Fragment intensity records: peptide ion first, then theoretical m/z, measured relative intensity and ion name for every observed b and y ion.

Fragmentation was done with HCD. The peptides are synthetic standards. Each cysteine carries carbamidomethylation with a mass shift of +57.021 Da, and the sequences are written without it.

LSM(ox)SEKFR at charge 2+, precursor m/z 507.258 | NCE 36
175.119 22 "y1", 201.123 19 "b2", 322.187 18 "y2", 333.682 11 "y5++",
348.159 1 "b3", 407.200 26 "y6++", 450.282 29 "y3", 450.716 54 "y7++",
579.325 24 "y4", 666.357 100 "y5", 813.392 18 "y6", 900.424 22 "y7"

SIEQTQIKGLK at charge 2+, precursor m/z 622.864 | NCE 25
147.113 32 "y1", 201.123 41 "b2", 317.218 24 "y3", 330.166 17 "b3",
445.313 13 "y4", 458.225 6 "b4", 458.285 11 "y8++", 493.269 4 "b9++",
522.806 100 "y9++", 558.397 12 "y5", 559.272 19 "b5", 579.348 14 "y10++",
686.456 14 "y6", 687.331 5 "b6", 787.504 40 "y7", 800.415 9 "b7",
915.562 38 "y8", 985.531 4 "b9", 1044.605 70 "y9", 1098.615 13 "b10"

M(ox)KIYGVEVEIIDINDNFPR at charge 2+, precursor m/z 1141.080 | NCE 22
276.138 52 "b2", 389.222 88 "b3", 419.240 27 "y3", 533.283 92 "y4",
552.285 41 "b4", 708.375 85 "b6", 762.353 43 "y6", 837.417 40 "b7",
875.437 83 "y7", 936.486 61 "b8", 990.464 100 "y8", 1065.529 38 "b9",
1103.548 91 "y9", 1178.613 74 "b10", 1216.632 64 "y10", 1291.697 59 "b11",
1345.675 84 "y11", 1406.724 52 "b12", 1444.743 70 "y12", 1519.808 29 "b13",
1573.786 81 "y13", 1729.875 41 "y15", 1748.878 29 "b15"

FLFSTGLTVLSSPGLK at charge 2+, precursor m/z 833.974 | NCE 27
147.113 17 "y1", 261.160 100 "b2", 408.228 21 "b3", 414.271 66 "y4",
501.303 42 "y5", 588.335 60 "y6", 701.419 55 "y7", 800.488 23 "y8",
901.535 76 "y9", 1014.619 18 "y10", 1071.641 71 "y11", 1172.688 44 "y12",
1259.721 44 "y13", 1406.789 37 "y14"

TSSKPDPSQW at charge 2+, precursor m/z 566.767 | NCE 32
189.087 39 "b2", 205.097 100 "y1", 276.119 2 "b3", 308.650 2 "b6++",
333.156 16 "y2", 357.177 7 "b7++", 400.693 7 "b8++", 404.214 9 "b4",
420.188 3 "y3", 464.722 2 "b9++", 516.243 2 "y9++", 517.241 25 "y4",
616.294 48 "b6", 632.267 3 "y5", 713.346 8 "b7", 729.320 27 "y6",
800.378 36 "b8", 857.415 8 "y7", 928.437 62 "b9", 944.447 35 "y8",
1031.479 10 "y9"

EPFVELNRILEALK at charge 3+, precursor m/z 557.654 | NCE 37
147.113 65 "y1", 227.103 1 "b2", 260.197 27 "y2", 331.234 24 "y3",
421.777 3 "y7++", 460.277 10 "y4", 478.798 11 "y8++", 535.340 42 "y9++",
573.361 9 "y5", 599.861 100 "y10++", 606.343 1 "b10++", 649.396 54 "y11++",
686.445 5 "y6", 722.930 37 "y12++", 842.546 2 "y7", 956.589 6 "y8",
1069.673 7 "y9", 1198.715 9 "y10"

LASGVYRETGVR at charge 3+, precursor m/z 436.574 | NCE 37
175.119 55 "y1", 185.128 23 "b2", 274.187 2 "y2", 331.209 8 "y3",
359.204 4 "y6++", 432.257 22 "y4", 440.735 11 "y7++", 490.270 6 "y8++",
518.780 17 "y9++", 561.299 24 "y5", 562.296 100 "y10++", 567.301 6 "b11++",
597.815 76 "y11++", 880.464 1 "y7", 977.505 1 "b9"